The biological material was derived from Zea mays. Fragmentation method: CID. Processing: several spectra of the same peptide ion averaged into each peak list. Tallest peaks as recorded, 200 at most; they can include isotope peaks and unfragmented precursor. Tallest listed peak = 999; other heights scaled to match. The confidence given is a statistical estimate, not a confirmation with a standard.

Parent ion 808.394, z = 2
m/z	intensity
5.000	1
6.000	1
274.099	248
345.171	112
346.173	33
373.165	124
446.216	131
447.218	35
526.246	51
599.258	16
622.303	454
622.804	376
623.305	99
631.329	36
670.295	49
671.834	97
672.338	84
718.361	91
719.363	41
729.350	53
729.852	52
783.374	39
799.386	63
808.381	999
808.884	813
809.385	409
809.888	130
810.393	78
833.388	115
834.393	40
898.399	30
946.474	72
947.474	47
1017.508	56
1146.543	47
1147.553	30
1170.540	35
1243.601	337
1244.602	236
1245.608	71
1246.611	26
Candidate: SADVPEALDSGKPSDK
Confidence: 0.99
Mods: none
Matched intensity: 99%
Cleavages seen: 10 of 15
Residues the ladder does not order: S1-A2, G11-K12, P13-K16
Matched peaks:
808.381 precursor^2
808.884 precursor^2 iso1
622.303 y12^2
809.385 precursor^2 iso2
622.804 y12^2 iso1
1243.601 y12
274.099 b3
1244.602 y12 iso1
446.216 y4
809.888 precursor^2 iso3
373.165 b4
833.388 y8
345.171 a4
623.305 y12^2 iso2
671.834 y13^2
718.361 y7
672.338 y13^2 iso1
946.474 y9
1245.608 y12 iso2
799.386 precursor-18^2
1017.508 y10
729.350 y14^2
729.852 y14^2 iso1
526.246 internal PEALD
670.295 b7
1146.543 y11
947.474 y9 iso1
719.363 y7 iso1
834.393 y8 iso1
783.374 b8
631.329 y6
447.218 y4 iso1
1170.540 b12
346.173 a4 iso1
898.399 b9
1147.553 y11 iso1
1246.611 y12 iso3
599.258 b6